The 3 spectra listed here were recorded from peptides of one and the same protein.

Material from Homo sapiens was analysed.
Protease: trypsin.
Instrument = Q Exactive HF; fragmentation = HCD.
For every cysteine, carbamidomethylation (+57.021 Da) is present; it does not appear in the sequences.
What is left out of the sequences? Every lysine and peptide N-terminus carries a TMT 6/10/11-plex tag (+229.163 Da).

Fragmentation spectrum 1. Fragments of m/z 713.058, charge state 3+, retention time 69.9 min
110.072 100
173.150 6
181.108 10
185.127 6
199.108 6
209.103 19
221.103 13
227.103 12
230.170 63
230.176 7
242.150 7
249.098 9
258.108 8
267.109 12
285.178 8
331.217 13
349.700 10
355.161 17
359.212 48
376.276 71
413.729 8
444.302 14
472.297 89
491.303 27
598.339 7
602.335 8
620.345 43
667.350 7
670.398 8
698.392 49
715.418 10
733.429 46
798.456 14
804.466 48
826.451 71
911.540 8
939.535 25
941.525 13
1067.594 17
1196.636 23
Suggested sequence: ELPEQLQEHAIEDK
Match confidence: 0.99
Fragment matches: 376.276 y1, 491.303 y2, 620.345 y3, 733.429 y4, 804.466 y5, 941.525 y6, 359.212 b1, 472.297 b2, 698.392 b4, 826.451 b5, 939.535 b6, 1067.594 b7, 1196.636 b8, 667.350 b9(2+), 602.335 y3-H2O, 715.418 y4-H2O, 331.217 a1, 444.302 a2, 670.398 a4, 798.456 a5, 911.540 a6, 181.108 int. HA-CO, 185.127 int. AI, 199.108 int. PE-CO, 209.103 int. HA, 227.103 int. PE, 242.150 int. QL, 249.098 int. EH-H2O, 258.108 int. EQ, 267.109 int. EH, 355.161 int. PEQ, 110.072 immonium H, 230.170 tag ion

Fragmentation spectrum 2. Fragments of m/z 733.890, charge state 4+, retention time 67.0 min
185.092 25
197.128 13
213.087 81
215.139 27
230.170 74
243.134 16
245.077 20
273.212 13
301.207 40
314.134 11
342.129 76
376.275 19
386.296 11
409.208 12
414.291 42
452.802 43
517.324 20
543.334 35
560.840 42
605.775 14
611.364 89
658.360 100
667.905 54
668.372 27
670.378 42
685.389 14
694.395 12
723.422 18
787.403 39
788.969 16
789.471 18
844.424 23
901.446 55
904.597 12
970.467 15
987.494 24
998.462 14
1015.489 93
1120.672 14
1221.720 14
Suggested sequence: AIEDEGGNPDEIEITSEGNKK
Match confidence: 0.99
Fragment matches: 376.275 y1, 904.597 y4, 452.802 y4(2+), 517.324 y5(2+), 1120.672 y6, 560.840 y6(2+), 1221.720 y7, 611.364 y7(2+), 667.905 y8(2+), 788.969 y10(2+), 301.207 b1, 414.291 b2, 543.334 b3, 658.360 b4, 787.403 b5, 844.424 b6, 901.446 b7, 1015.489 b8, 723.422 y9-H2O(2+), 998.462 b8-NH3, 273.212 a1, 386.296 a2, 987.494 a8, 185.092 int. PD-CO, 197.128 int. IT-H2O, 213.087 int. PD, 215.139 int. IT, 243.134 int. IE, 245.077 int. ED, 342.129 int. PDE, 230.170 tag ion, 789.471 y10(2+) iso1

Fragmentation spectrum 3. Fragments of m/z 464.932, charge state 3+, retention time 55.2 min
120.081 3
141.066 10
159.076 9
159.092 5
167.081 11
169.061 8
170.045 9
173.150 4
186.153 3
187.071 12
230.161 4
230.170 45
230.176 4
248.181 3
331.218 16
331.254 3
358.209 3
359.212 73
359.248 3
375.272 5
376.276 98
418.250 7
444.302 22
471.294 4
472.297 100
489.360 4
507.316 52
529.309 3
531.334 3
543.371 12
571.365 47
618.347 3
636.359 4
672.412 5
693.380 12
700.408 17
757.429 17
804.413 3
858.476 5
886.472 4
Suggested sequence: ELVEGEMK
Match confidence: 0.99
Fragment matches: 376.276 y1, 507.316 y2, 636.359 y3, 693.380 y4, 359.212 b1, 472.297 b2, 571.365 b3, 700.408 b4, 757.429 b5, 886.472 b6, 359.248 y1-NH3, 618.347 y3-H2O, 804.413 y5-H2O, 331.218 a1, 444.302 a2, 543.371 a3, 672.412 a4, 858.476 a6, 159.076 int. EG-CO, 169.061 int. EG-H2O, 187.071 int. EG, 230.170 tag ion

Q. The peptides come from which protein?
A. Scaffold attachment factor B1 (SAFB, Q15424).

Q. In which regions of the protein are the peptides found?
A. AIEDEGGNPDEIEITSEGNKK (64-84), ELVEGEMK (165-172), ELPEQLQEHAIEDK (173-186).

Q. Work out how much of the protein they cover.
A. Covered: 43 of 915 residues = 5%.